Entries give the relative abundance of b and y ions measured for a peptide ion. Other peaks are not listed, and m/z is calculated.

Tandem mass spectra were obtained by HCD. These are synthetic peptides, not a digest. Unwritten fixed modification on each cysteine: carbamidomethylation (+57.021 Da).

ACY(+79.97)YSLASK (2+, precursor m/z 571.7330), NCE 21
147.113 8 y1
232.075 50 b2
234.145 18 y2
305.182 22 y3
418.266 8 y4
475.105 25 b3
505.298 15 y5
536.214 100 y8(2+)
638.168 8 b4
668.361 38 y6
725.200 3 b5
838.284 6 b6
909.321 8 b7
911.391 96 y7
996.353 3 b8
1071.422 3 y8

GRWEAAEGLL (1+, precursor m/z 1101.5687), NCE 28
214.130 15 b2
400.209 5 b3
529.252 41 b4
600.289 9 b5
671.326 10 b6
800.369 100 b7
857.390 13 b8
970.474 37 b9

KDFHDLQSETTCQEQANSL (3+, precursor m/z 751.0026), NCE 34
110.071 32 immonium H
132.102 55 y1
219.134 100 y2
244.129 13 b2
322.145 8 b5(2+)
333.177 11 y3
378.687 9 b6(2+)
391.198 7 b3
442.717 21 b7(2+)
486.233 11 b8(2+)
528.257 34 b4
550.754 15 b9(2+)
601.278 21 b10(2+)
643.283 49 b5
651.802 19 b11(2+)
731.817 16 b12(2+)
756.367 33 b6
795.846 22 b13(2+)
860.368 15 b14(2+)
884.426 32 b7
971.458 10 b8
1100.501 18 b9
1201.548 7 b10

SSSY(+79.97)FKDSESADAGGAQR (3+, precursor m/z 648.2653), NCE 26
175.071 25 b2
175.119 8 y1
262.103 3 b3
280.151 6 y6(2+)
303.178 6 y2
337.664 3 y7(2+)
374.215 5 y3
416.699 9 y9(2+)
431.236 23 y4
448.165 3 b7(2+)
488.258 100 y5
505.133 10 b4
556.203 6 b9(2+)
559.295 61 y6
599.719 13 b10(2+)
635.237 3 b11(2+)
646.297 7 y13(2+)
652.201 3 b5
674.322 75 y7
692.751 45 b12(2+)
719.831 15 y14(2+)
728.269 11 b13(2+)
745.359 19 y8
832.391 22 y9
841.346 20 y15(2+)
884.862 71 y16(2+)
895.323 2 b7
928.378 3 y17(2+)
982.355 2 b8
1048.465 3 y11
1111.398 12 b9
1163.492 3 y12

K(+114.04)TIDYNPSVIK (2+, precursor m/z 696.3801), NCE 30
147.113 21 y1
260.197 34 y2
344.193 26 b2
359.265 6 y3
425.209 2 b6(2+)
446.297 4 y4
457.277 21 b3
473.735 2 b7(2+)
517.251 3 b8(2+)
543.350 46 y5
572.304 11 b4
575.311 3 y10(2+)
657.393 23 y6
735.367 11 b5
820.456 36 y7
849.410 23 b6
935.483 71 y8
1033.495 7 b8
1048.567 100 y9
1132.563 18 b9
1149.615 47 y10
1245.647 5 b10

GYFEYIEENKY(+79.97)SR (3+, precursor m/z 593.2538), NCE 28
175.119 3 y1
221.092 19 b2
262.151 1 y2
368.160 4 b3
438.684 2 y6(2+)
497.203 2 b4
503.206 11 y7(2+)
505.181 6 y3
559.748 22 y8(2+)
633.276 5 y4
641.279 69 y9(2+)
705.800 41 y10(2+)
747.319 7 y5
779.335 100 y11(2+)
876.361 7 y6
1005.404 11 y7
1118.488 5 y8
1281.551 4 y9

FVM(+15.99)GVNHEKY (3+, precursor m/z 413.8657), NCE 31
182.081 47 y1
247.144 47 b2
288.642 9 y4(2+)
310.176 40 y2
345.664 9 y5(2+)
394.180 7 b3
395.198 18 y6(2+)
423.709 44 y7(2+)
439.219 18 y3
497.227 100 y8(2+)
546.761 40 y9(2+)
576.278 22 y4
690.321 36 y5
789.389 11 y6
846.410 64 y7

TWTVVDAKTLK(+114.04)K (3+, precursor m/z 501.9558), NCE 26
147.113 4 y1
288.134 20 b2
389.182 1 b3
389.251 2 y2
401.761 10 y6(2+)
459.274 3 y7(2+)
501.766 63 b9(2+)
508.809 11 y8(2+)
558.343 11 y9(2+)
603.382 5 y4
608.867 100 y10(2+)
701.906 7 y11(2+)
731.477 1 y5
802.515 2 y6
917.541 2 y7
1016.610 3 y8

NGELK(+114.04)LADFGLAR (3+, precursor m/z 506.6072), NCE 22
172.072 20 b2
175.119 12 y1
246.156 14 y2
282.169 28 y5(2+)
301.114 26 b3
339.682 8 y6(2+)
359.240 11 y3
375.201 17 y7(2+)
385.214 9 b6(2+)
414.198 14 b4
416.262 100 y4
420.732 17 b7(2+)
478.246 21 b8(2+)
552.812 33 y9(2+)
563.330 53 y5
609.354 53 y10(2+)
656.336 18 b5
673.875 16 y11(2+)
678.357 95 y6
702.386 44 y12(2+)
749.394 40 y7
769.420 20 b6
840.457 17 b7
862.478 13 y8
955.484 13 b8

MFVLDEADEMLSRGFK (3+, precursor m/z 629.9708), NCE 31
147.113 7 y1
279.116 48 b2
351.203 2 y3
378.185 12 b3
484.255 3 y8(2+)
507.304 1 y4
541.769 4 y9(2+)
577.287 7 y10(2+)
594.336 7 y5
641.808 19 y11(2+)
699.322 45 y12(2+)
707.420 6 y6
755.864 88 y13(2+)
805.398 100 y14(2+)
838.460 6 y7
878.932 44 y15(2+)
967.503 6 y8
1082.530 10 y9
1153.567 5 y10
1282.610 2 y11
1397.637 4 y12

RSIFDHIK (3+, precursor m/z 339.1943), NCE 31
147.113 21 y1
199.132 16 y3(2+)
244.140 66 b2
260.197 17 y2
330.179 10 y5(2+)
357.224 100 b3
378.693 8 b6(2+)
397.256 18 y3
504.293 12 b4
512.283 26 y4
619.320 50 b5
659.351 17 y5

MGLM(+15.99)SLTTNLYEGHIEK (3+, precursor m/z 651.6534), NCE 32
147.113 28 y1
189.069 22 b2
276.155 12 y2
302.153 22 b3
389.239 18 y3
438.217 10 y7(2+)
449.189 16 b4
494.759 6 y8(2+)
526.298 12 y4
536.221 6 b5
583.320 46 y5
602.304 3 y10(2+)
649.305 13 b6
652.828 7 y11(2+)
712.362 64 y6
750.352 8 b7
752.886 4 y13(2+)
826.403 6 y14(2+)
839.402 4 b15(2+)
875.426 100 y7
911.456 2 y16(2+)
965.443 12 b9
988.510 23 y8
1078.527 5 b10
1102.553 20 y9
1203.600 13 y10
1304.648 14 y11

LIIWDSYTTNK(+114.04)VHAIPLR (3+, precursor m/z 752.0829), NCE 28
175.119 6 y1
227.175 95 b2
340.259 22 b3
353.722 4 y6(2+)
385.256 53 y3
498.340 17 y4
526.339 5 b4
569.377 16 y5
581.346 5 y9(2+)
631.870 11 y10(2+)
682.394 33 y11(2+)
706.436 23 y6
763.926 24 y12(2+)
805.504 10 y7
807.442 46 y13(2+)
864.955 88 y14(2+)
957.995 100 y15(2+)
1014.537 56 y16(2+)
1363.781 7 y11